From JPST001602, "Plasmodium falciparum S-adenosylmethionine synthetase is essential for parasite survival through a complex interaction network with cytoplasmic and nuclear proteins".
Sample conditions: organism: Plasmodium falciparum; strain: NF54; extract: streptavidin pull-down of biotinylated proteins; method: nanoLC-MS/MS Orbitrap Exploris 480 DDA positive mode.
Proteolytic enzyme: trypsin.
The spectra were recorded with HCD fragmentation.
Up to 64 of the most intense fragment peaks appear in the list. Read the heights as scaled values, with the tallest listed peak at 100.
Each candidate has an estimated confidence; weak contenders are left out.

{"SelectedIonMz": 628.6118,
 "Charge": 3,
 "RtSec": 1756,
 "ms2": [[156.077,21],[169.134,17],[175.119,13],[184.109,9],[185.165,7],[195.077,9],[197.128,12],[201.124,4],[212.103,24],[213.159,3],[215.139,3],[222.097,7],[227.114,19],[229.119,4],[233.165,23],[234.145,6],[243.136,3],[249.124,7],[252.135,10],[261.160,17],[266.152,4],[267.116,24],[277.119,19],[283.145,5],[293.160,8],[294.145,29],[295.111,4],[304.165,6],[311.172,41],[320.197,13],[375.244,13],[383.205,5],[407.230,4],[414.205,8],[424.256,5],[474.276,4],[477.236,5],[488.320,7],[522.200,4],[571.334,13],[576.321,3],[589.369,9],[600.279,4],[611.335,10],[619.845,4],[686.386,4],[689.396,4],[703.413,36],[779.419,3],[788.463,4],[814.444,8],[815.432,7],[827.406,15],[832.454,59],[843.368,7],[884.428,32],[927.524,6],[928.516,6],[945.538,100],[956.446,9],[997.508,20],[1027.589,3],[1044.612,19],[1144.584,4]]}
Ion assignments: 267.116 [a2]; 956.446 [y8]; 843.368 [y7]; 234.145 [y2]; 600.279 [y5]; 295.111 [b2]
First choice: MYFEEDILNEHNDSK (good, 90%)
Chemical formula: C81H118N20O30S; Error: +4.9 ppm; Bonds covered: 5 of 14; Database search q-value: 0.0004; Measured neutral mass: 1882.814 Da